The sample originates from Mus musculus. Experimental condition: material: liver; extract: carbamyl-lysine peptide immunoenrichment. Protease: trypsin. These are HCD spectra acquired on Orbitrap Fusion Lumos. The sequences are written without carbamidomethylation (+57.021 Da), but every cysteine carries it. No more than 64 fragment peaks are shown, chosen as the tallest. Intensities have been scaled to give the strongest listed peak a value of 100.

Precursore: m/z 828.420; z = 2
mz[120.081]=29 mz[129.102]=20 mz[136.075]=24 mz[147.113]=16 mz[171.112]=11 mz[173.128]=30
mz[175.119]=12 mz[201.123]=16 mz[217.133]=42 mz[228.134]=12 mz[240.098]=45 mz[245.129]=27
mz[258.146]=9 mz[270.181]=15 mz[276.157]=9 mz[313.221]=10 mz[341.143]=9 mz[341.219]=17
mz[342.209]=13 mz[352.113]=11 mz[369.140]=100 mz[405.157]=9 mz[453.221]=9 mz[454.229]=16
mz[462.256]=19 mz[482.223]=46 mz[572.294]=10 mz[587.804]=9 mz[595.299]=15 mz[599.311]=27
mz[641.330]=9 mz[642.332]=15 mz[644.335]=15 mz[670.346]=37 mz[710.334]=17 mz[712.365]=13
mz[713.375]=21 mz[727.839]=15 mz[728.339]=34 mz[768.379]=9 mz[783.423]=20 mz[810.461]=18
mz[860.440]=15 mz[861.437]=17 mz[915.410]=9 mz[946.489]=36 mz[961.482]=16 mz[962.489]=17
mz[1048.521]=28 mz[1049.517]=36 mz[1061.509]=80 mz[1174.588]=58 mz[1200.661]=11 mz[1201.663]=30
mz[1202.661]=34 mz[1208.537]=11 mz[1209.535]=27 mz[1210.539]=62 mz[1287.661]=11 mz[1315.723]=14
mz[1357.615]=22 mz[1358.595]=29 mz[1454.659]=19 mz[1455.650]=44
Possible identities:
  [Gln->pyro-Glu]-QQELLDYIAHSVEK: near certain
Calculated mass: 1654.8203 Da; Protein's organism: Mus musculus; Observed mass: 1654.825 Da; Order taken from the database: Q1-Q2, S11-V12
Assigned peaks: y1-H2O 129.102, immonium Y 136.075, y1 147.113, b2 240.098, y2-H2O 258.146, y2 276.157, a3 341.143, b3-NH3 352.113, b3 369.140, a4 454.229, y4 462.256, b4 482.223, y10++ 587.804, b5 595.299, y5 599.311, y11++ 644.335, y6 670.346, b6 710.334, y7 783.423, y8 946.489, y9 1061.509, y10 1174.588, y11 1287.661